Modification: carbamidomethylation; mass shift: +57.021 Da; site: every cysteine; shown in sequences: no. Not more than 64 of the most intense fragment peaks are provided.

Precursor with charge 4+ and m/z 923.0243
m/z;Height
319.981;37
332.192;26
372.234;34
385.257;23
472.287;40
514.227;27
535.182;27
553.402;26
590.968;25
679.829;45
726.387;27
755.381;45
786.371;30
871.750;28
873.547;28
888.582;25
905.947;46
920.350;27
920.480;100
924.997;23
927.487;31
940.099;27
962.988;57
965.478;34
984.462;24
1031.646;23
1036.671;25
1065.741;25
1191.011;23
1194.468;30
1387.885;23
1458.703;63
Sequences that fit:
- YSIVADHQSQEVTPAAILPLVIGVSAIALFLSIPR, probability 60%
Assignments:
385.257 → y3
472.287 → y4
786.371 → b7
905.947 → b17^2+
940.099 → y18^2+
1458.703 → b13

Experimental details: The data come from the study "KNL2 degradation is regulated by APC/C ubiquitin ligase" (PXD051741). Derived from Arabidopsis thaliana. The protease used was trypsin. Acquisition instrument: maXis.